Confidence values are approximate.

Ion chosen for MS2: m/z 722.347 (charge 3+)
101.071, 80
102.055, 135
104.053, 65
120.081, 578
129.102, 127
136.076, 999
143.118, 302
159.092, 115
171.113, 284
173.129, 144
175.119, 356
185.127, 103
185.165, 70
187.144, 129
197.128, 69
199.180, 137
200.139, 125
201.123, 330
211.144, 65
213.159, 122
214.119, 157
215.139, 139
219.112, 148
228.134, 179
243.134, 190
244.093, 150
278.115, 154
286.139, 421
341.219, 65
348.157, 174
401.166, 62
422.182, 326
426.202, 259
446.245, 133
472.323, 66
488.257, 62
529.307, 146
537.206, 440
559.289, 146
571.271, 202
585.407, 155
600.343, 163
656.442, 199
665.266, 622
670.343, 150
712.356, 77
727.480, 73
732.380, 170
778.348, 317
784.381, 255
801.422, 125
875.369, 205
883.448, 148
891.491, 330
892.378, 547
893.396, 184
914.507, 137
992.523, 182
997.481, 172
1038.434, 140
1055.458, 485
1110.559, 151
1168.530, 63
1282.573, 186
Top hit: VADLGDVNVNLYNLQDSC[Carbamidomethyl]R
Confidence in the match: 99%
Competing matches: none
PTMs: carbamidomethylation on C18 | Calculated monoisotopic mass: 2164.0219 Da | Explained intensity: 58% | Bonds covered: 14 of 18 | From protein: Guanidino acid hydrolase, mitochondrial (AGMAT, Q9BSE5) | Protein positions: 121-139 | Residues whose order the peaks leave open: V1-A2, L4-D6, S17-C18
Fragment matches: 101.071 [imm. Q], 136.076 [imm. Y], 143.118 [a2], 171.113 [b2], 175.119 [y1], 200.139 [NL-CO internal], 214.119 [VN internal], 228.134 [NL internal], 244.093 [QD internal], 278.115 [YN internal], 286.139 [b3], 401.166 [DLGD internal], 422.182 [y3], 537.206 [y4], 571.271 [b6], 665.266 [y5], 670.343 [b7], 778.348 [y6], 784.381 [b8], 875.369 [y7-NH3], 883.448 [b9], 892.378 [y7], 997.481 [b10], 1038.434 [y8-NH3], 1055.458 [y8], 1110.559 [b11], 1168.530 [y9], 1282.573 [y10]

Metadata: Biological source: Homo sapiens. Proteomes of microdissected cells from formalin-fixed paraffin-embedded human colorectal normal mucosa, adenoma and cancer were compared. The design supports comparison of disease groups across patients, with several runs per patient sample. Sample conditions: material: colorectal tissue, microdissected cells (FFPE); clinical group: cancer. Acquired with HCD fragmentation.